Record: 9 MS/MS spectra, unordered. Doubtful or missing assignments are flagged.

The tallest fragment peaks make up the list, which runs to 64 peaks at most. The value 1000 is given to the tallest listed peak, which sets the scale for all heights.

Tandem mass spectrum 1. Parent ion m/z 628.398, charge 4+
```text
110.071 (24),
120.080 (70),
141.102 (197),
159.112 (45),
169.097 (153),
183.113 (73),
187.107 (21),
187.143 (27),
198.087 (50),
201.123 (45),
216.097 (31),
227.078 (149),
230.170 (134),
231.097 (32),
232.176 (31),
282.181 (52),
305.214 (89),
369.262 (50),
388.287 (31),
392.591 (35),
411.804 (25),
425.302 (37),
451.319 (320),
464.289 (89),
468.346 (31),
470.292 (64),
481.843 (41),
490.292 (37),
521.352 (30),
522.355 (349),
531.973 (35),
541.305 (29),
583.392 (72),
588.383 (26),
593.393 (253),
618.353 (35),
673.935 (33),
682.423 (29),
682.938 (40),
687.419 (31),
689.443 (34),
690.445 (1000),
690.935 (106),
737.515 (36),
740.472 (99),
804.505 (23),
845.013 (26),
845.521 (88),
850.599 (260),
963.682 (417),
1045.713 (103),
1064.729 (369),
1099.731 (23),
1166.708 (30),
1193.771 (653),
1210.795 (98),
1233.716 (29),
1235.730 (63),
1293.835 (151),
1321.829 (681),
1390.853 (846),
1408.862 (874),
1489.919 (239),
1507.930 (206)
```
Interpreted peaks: no ion series assigned
Proposed peptides: unassigned

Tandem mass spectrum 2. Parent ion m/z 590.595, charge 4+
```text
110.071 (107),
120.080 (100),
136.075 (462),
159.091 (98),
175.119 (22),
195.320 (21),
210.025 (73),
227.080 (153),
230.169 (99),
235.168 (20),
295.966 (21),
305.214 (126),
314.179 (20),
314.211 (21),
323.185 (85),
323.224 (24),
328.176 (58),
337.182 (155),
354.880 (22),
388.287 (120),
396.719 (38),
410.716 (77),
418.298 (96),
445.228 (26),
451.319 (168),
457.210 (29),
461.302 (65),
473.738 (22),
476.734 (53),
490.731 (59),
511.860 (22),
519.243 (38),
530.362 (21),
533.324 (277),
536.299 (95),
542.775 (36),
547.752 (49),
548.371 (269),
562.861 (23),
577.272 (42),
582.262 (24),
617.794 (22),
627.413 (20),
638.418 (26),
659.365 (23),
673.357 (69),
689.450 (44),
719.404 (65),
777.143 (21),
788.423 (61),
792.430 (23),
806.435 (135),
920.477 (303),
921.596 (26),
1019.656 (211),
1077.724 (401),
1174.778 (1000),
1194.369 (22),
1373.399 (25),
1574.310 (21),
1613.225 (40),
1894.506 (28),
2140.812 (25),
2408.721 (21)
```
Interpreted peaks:
- 136.075: immonium Y
- 159.091: immonium W
- 305.214: tag ion
- 418.298: b1
- 451.319: y1
- 530.362: y2-H2O
- 533.324: b2
- 548.371: y2
- 627.413: int(PPK(tmtpro))
- 638.418: y6++
- 719.404: b3
- 788.423: b4-H2O
- 806.435: b4
- 920.477: b5
- 1077.724: y4
- 1174.778: y5
Proposed peptides:
* (tmtpro)-IDWSNYTPPK(tmtpro)PK(tmtpro) selected as M+1 (firm, 99%)
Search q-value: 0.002; Stretches of unproven order: P9-K10

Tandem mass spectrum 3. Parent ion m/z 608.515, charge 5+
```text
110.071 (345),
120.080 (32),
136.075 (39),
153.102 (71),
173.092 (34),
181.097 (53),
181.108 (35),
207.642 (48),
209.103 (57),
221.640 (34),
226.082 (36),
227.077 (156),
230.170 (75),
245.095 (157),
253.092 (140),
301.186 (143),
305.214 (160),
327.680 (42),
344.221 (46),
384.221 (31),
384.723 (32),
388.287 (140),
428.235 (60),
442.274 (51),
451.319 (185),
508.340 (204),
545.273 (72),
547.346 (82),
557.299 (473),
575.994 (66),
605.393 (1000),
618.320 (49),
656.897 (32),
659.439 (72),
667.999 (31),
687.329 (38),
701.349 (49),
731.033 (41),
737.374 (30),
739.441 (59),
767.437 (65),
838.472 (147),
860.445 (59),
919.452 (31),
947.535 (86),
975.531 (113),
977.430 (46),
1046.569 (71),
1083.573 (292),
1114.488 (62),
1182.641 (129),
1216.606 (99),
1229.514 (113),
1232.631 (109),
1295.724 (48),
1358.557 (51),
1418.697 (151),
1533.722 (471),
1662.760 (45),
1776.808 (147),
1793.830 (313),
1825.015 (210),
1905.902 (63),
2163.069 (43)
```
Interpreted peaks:
- 110.071: immonium H
- 253.092: b2
- 305.214: tag ion
- 451.319: y1
- 508.340: y2
- 605.393: y3
- 1114.488: b11
- 1229.514: b12
- 1358.557: b13
Proposed peptides:
* HDPLAHAGEADDEGGK(tmtpro)LTAPM(ox)PGK(tmtpro) (fair, 80%)
* HDPLAHAGEADDEGGK(tmtpro)LTAP(ox)MPGK(tmtpro) (speculative, 10%)

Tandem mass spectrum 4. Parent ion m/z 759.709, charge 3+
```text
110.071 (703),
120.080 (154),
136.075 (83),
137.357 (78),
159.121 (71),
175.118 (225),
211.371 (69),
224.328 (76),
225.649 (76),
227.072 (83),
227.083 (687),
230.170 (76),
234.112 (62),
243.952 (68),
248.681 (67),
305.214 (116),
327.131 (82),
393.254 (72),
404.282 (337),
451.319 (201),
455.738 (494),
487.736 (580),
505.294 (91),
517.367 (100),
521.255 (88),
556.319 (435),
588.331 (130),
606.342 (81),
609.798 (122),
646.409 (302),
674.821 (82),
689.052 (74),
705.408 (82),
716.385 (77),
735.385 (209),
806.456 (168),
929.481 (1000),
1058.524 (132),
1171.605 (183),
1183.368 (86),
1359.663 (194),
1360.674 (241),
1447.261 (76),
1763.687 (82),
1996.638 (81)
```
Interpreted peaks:
- 110.071: immonium H
- 120.080: immonium F
- 175.118: y1
- 305.214: tag ion
- 487.736: b6++
- 521.255: y9-NH3++
- 556.319: y5
- 588.331: b3-CH4SO
- 609.798: b8++
- 716.385: b4-CH4SO
- 929.481: y8
- 1058.524: y9
- 1171.605: y10
- 1359.663: y12
- 1360.674: y12 isotope
Proposed peptides:
* (tmtpro)-M(ox)AEQHGMIEPFEPGQVR selected as M+1 (good, 90%)
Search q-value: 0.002; Stretches of unproven order: M1-H5, P10-E12, P13-V16

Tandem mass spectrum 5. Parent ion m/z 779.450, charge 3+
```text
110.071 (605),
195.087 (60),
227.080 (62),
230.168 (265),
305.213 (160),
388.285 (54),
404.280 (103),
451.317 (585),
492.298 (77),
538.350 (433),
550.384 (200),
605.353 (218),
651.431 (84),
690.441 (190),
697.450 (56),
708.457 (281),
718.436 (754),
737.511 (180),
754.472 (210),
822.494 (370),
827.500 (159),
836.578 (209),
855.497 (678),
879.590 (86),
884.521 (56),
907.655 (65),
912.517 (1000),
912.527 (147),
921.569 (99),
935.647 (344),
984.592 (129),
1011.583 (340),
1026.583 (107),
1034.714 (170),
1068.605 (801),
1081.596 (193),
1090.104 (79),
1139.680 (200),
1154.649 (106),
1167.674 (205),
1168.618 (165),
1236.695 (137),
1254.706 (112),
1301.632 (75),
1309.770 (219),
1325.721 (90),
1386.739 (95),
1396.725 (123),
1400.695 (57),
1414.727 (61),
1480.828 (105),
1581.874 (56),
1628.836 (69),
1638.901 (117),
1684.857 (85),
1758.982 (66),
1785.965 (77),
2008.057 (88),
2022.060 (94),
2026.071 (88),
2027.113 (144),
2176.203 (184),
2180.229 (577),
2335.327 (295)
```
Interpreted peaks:
- 110.071: immonium H
- 195.087: int(HG)
- 305.213: tag ion
- 404.280: b1
- 451.317: y1
- 538.350: y2
- 605.353: b4
- 651.431: y3
- 690.441: y4-H2O
- 708.457: y4
- 718.436: b5
- 822.494: y5
- 827.500: a6
- 855.497: b6
- 884.521: a7
- 912.527: b7
- 921.569: y6
- 1011.583: b8
- 1068.605: b9
- 1081.596: y7
- 1139.680: a10
- 1167.674: b10
- 1168.618: y8
- 1236.695: b11-H2O
- 1254.706: b11
- 1386.739: a12
- 1396.725: b12-H2O
- 1414.727: b12
- 1684.857: b15
Proposed peptides:
* (tmtpro)-VSGGLHGVGVSC(cam)VNGLSK(tmtpro) selected as M+1 (good, 90%)
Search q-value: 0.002; Stretches of unproven order: S2-G4

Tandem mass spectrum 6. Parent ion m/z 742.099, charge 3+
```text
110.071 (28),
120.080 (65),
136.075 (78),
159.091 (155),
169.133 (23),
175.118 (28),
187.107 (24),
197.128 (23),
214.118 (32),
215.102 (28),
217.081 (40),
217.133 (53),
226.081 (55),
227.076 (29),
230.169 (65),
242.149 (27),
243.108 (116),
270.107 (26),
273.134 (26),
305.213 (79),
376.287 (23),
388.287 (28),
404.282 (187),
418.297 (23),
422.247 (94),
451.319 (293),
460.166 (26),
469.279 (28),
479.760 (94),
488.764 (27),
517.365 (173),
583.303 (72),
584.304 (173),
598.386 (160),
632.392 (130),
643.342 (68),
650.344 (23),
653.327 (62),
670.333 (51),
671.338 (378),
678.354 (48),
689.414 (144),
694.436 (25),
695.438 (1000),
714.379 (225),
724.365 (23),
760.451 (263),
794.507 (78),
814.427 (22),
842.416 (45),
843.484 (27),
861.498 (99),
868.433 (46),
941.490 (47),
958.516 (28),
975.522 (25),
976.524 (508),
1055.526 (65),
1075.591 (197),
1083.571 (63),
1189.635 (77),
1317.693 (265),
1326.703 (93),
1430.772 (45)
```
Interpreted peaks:
- 120.080: immonium F
- 169.133: int(VP-CO)
- 187.107: int(DV-CO)
- 197.128: int(VP)
- 214.118: int(VN)
- 215.102: int(DV)
- 217.081: int(TD)
- 242.149: int(QL)
- 243.108: int(NQ)
- 305.213: tag ion
- 376.287: a1
- 404.282: b1
- 451.319: y1
- 517.365: b2
- 598.386: y2
- 632.392: b3
- 689.414: b4
- 695.438: y3
- 760.451: b5
- 794.507: y4
- 843.484: b6-H2O
- 861.498: b6
- 958.516: b7-H2O
- 976.524: b7
- 1075.591: b8
- 1189.635: b9
- 1317.693: b10
- 1430.772: b11
Proposed peptides:
* (tmtpro)-VIN(deam)GATDVNQLVPFK(tmtpro) (firm, 99%)
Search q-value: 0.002; Stretches of unproven order: none

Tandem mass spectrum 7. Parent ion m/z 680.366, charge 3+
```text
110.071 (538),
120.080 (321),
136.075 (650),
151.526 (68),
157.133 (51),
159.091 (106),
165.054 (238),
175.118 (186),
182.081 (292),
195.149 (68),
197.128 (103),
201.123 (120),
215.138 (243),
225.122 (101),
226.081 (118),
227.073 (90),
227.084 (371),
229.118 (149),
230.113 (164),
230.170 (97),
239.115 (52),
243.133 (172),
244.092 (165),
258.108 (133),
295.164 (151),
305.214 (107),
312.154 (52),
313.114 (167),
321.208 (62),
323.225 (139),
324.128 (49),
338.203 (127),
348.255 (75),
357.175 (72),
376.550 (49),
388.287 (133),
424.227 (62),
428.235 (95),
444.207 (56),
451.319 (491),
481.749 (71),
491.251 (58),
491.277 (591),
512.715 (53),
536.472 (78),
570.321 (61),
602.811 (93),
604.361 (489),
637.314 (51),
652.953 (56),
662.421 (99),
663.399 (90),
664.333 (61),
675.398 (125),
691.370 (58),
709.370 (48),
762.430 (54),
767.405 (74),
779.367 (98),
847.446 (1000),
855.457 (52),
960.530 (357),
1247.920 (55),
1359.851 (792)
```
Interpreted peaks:
- 136.075: immonium Y
- 182.081: y1
- 244.092: int(AGD)
- 295.164: y2
- 305.214: tag ion
- 348.255: a1
- 357.175: int(INE)
- 444.207: int(INES)
- 491.277: b2
- 604.361: b3
- 675.398: b4
- 847.446: b6
- 960.530: b7
Proposed peptides:
* (tmtpro)-ADIAGDINESLIVELY (good, 90%)
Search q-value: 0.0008; Termini: one end was not made by the enzyme; Stretches of unproven order: A1-D2, G5-D6, N8-E14

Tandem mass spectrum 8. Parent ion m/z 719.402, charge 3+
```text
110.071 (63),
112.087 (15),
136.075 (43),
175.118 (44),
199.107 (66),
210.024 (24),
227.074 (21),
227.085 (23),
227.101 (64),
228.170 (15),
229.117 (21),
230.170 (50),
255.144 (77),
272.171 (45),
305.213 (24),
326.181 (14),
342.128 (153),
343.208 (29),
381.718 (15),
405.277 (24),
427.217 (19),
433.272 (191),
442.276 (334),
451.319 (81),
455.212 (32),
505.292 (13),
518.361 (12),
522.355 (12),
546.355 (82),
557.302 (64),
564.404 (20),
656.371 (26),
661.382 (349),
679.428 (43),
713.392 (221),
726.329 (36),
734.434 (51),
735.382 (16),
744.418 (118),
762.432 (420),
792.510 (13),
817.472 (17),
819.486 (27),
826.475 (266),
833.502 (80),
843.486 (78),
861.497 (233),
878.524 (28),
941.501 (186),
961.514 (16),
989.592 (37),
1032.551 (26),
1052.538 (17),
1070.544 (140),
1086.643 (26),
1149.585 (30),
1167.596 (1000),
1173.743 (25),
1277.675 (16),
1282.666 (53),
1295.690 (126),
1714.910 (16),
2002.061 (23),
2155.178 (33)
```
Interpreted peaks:
- 112.087: immonium R-NH3
- 175.118: y1
- 199.107: int(PE-CO)
- 227.101: int(PE)
- 229.117: int(LD)
- 255.144: y2-NH3
- 272.171: y2
- 305.213: tag ion
- 326.181: y3-NH3
- 342.128: int(PED)
- 343.208: y3
- 442.276: y4
- 455.212: int(PEDL)
- 656.371: y6
- 713.392: y7
- 826.475: y8
- 941.501: y9
- 989.592: b6
- 1052.538: y10-H2O
- 1070.544: y10
- 1086.643: b7
- 1149.585: y11-H2O
- 1167.596: y11
- 1714.910: b13
Proposed peptides:
* QLDTVK(tmtpro)PEDLGVDVAPR (firm, 99%)
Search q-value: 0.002; Stretches of unproven order: Q1-K6, V12-D13

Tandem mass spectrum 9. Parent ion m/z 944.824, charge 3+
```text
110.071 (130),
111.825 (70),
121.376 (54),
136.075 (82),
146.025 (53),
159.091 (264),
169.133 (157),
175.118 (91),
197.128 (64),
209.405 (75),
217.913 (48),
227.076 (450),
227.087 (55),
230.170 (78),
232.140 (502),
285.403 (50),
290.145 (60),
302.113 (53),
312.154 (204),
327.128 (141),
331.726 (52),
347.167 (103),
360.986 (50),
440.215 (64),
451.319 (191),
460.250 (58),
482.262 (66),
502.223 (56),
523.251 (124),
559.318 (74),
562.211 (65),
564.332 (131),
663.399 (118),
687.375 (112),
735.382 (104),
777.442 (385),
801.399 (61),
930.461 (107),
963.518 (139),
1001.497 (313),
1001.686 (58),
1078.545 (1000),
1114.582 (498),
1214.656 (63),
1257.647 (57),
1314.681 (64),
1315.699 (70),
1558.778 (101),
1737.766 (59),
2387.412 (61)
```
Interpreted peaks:
- 159.091: immonium W
- 169.133: int(PV-CO)
- 175.118: y1
- 197.128: int(PV)
- 232.140: y2
- 302.113: int(WD)
- 312.154: int(DPV)
- 347.167: y3
- 440.215: int(PVDQ)
- 460.250: y4
- 559.318: y5
- 564.332: b3
- 663.399: b4
- 687.375: y6
- 777.442: b5
- 930.461: y8
- 963.518: b6
- 1001.497: y9
- 1078.545: b7
- 1114.582: y10
- 1257.647: b9-NH3
Proposed peptides:
* (tmtpro)-TGTVNWDPVDQTVLANEQVIDGR selected as M+1 (firm, 98%)
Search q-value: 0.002; Stretches of unproven order: T1-T3, P8-V13, N16-E17

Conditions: Proteins were subjected to digestion with trypsin. What were the spectra measured on? Orbitrap Exploris 480. Processing: isotope clusters collapsed and converted to charge 1; other peaks left as measured.